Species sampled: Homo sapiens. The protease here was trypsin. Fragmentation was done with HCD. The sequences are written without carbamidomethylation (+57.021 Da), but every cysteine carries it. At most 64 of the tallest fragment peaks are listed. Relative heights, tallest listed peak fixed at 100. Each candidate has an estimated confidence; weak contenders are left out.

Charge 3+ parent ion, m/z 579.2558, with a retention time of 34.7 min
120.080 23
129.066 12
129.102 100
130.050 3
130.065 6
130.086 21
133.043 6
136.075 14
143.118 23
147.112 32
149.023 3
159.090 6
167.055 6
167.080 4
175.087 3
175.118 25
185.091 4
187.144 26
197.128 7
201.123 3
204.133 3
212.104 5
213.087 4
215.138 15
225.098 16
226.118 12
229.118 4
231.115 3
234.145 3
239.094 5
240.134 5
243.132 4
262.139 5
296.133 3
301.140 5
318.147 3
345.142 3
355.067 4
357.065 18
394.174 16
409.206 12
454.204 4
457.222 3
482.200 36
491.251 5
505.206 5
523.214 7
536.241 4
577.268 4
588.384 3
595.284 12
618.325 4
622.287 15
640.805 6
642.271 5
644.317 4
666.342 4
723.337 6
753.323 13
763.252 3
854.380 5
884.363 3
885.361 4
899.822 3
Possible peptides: {"HSAGELQQMMVECSK as its M+1 isotope": "85%"}
Chemical formula: C69H115N21O25S3 | Calculated monoisotopic mass: 1733.7535 Da | Taxon: Homo sapiens | Precursor neutral mass: 1734.746 Da (M+1 peak)
Peak annotations:
147.112,y1
234.145,y2
394.174,y3
523.214,y4
622.287,y5
753.323,y6
884.363,y7
225.098,b2
296.133,b3
482.200,b5
595.284,b6
723.337,b7
129.102,y1-18
130.086,y1-17
505.206,y4-18
577.268,b6-18
454.204,a5
133.043,imm. C(cam)
885.361,y7 M+1